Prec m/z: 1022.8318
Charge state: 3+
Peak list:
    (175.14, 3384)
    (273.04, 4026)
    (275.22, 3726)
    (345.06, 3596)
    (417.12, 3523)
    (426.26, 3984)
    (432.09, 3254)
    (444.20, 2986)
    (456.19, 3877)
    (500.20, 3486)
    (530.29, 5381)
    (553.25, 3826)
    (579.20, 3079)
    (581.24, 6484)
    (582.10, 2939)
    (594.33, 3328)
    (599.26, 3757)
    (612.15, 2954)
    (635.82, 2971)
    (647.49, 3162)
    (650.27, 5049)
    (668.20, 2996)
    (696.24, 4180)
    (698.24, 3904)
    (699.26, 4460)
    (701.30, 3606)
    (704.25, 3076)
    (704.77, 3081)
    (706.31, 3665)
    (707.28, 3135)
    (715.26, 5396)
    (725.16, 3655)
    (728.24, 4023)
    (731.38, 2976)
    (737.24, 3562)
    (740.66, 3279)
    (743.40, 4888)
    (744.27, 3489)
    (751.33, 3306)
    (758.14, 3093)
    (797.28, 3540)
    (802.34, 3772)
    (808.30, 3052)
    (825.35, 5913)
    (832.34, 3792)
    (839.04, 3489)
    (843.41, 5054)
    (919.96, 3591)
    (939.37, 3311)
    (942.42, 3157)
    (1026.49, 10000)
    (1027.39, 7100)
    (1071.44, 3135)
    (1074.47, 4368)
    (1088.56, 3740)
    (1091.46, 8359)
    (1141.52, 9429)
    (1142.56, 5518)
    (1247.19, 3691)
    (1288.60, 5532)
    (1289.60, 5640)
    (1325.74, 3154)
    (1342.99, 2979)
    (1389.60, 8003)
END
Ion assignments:
y3 275.22
y5 417.12
y6 530.29
y10 939.37
y11 1026.49
y12 1141.52
y13 1288.60
y14 1389.60
b4 444.20
b5 581.24
b7 843.41
b8 942.42
b9 1071.44
b24++ 1325.74
y13-H2O++ 635.82
b7-H2O 825.35
a3 345.06
b5 isotope 582.10
y11 isotope 1027.39
y12 isotope 1142.56
y13 isotope 1289.60
Candidate sequences:
1) EKDAHYVVESTGLFTTFDSASNHLAAGAK - 0.99
PTMs: none
Elemental formula: C135H204N36O46
Precursor mass error: +0.2 ppm
Share of listed intensity explained: 40%
Bonds covered: 13 of 28
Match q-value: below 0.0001
Source protein: Glyceraldehyde-3-phosphate dehydrogenase (Tery_2881, Q110M1)
Protein positions: 88-116
Protein's organism: Trichodesmium erythraeum
Residues the ladder does not order: E1-A4, Y6-V7, S10-T15, A20-H23, G27-K29

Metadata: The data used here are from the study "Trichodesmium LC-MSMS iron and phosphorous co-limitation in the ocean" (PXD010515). Species sampled: Trichodesmium erythraeum IMS101. Conditions of this sample: strain: IMS101. Protease for the digest: trypsin. Instrument used: Orbitrap Fusion. Fragment tolerance: 0.5 m/z.